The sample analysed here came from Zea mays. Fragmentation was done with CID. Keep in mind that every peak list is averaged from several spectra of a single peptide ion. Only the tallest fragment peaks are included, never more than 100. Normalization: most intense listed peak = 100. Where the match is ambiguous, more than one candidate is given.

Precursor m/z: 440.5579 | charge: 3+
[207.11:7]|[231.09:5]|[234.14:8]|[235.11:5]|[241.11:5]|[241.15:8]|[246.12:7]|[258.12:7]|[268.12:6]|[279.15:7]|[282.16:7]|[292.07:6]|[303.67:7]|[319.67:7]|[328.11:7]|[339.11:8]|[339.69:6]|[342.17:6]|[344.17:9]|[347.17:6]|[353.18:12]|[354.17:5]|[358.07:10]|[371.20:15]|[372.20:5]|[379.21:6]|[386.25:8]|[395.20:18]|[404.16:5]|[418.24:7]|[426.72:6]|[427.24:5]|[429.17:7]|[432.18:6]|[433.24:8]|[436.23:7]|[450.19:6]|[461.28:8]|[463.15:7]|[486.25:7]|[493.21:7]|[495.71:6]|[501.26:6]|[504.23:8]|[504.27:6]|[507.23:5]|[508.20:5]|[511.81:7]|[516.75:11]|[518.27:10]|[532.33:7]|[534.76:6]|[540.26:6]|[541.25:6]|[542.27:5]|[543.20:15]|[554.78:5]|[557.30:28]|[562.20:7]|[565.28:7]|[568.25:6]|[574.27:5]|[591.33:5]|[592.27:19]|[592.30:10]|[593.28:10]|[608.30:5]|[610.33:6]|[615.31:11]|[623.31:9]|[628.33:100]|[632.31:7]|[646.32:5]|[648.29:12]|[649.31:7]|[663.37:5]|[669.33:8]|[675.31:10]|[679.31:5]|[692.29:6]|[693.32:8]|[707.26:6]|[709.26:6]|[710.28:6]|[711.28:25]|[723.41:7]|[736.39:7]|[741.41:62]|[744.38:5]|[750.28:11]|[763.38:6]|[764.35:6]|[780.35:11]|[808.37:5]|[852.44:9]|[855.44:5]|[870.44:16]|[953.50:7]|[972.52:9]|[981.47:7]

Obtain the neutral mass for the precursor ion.
1318.652 Da [(m/z − 1.00728) × 3].

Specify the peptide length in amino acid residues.
Residues: 12.

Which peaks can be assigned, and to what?
y2 +SK (234.14), y3 +H (371.20), y5 +SV (557.30), y5 2+ (279.15), y6 +A (628.33), y7 +L (741.41), y8 +E (870.44), y9 2+ +T (486.25), b2 +SF (235.11), b4 +NT (450.19), b6 +EL (692.29), y3-H2O (353.18), y3-NH3 (354.17), y5-NH3 (540.26), y6-H2O (610.33), y7-H2O (723.41), y8-H2O (852.44), y8-H2O 2+ (426.72), y9-H2O (953.50), y11-NH3 2+ (608.30), b4-H2O (432.18), b5-NH3 (562.20), b6-NH3 (675.31), b10-H2O 2+ (534.76), a2 (207.11), int TEL (344.17), int ASVH (395.20), y3 isotope (372.20)

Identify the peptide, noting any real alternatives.
SFNTELASVHSK
Certainty: firm, 99%
Lower-ranked matches: none found

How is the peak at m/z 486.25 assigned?
At m/z 486.25 the ion is y9 2+, which denotes the last 9 residues (TELASVHSK), charge 2+.